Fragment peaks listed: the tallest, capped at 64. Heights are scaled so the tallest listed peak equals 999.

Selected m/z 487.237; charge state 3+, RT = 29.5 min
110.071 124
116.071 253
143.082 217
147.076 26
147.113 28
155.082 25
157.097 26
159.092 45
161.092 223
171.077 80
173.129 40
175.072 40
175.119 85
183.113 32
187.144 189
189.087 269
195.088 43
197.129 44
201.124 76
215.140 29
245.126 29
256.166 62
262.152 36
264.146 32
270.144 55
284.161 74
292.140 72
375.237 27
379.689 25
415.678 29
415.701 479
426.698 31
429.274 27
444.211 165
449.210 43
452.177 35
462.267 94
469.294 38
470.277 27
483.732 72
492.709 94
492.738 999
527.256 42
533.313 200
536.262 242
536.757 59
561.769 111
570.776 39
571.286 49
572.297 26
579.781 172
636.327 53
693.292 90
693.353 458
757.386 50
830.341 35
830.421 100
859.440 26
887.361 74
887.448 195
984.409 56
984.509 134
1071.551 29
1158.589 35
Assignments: 175.119: y(1) +R; 262.152: y(2) +S; 375.237: y(3) +L; 462.267: y(4) +S; 415.701: y(7)++ +HC[+57.0215]A; 444.211: y(8)++ +G; 492.738: y(9)++ +P; 189.087: b(2) +ST; 245.126: y(2)-NH3; 483.732: y(9)-H2O++; 171.077: b(2)-H2O; 284.161: b(3)-H2O; 161.092: a(2); 147.076: SS-CO internal; 155.082: PG internal; 173.129: IS-CO internal; 175.072: SS internal; 183.113: IS-H2O internal; 187.144: TI-CO internal; 195.088: GH internal; 197.129: TI-H2O internal; 201.124: IS internal; 215.140: TI internal; 292.140: PGH internal; 110.071: immonium H
Match: STISSPGHC[+57.0215]ASLSR (very strong)
PTMs: carbamidomethylation on C9
Calculated mass: 1458.6885 Da
Species: Homo sapiens
Precursor neutral mass: 1458.689 Da
Order not fixed by the main ion series: S1-T2, I3-S5, H8-A10

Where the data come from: This sample is of Homo sapiens origin. Experimental condition: clinical group: histologically normal; time: adult; material: pancreas; extract: SDS-PAGE gel protein fractionation; method: gel fractionation, LTQ Orbitrap Elite; fraction: 22. Acquired with HCD fragmentation.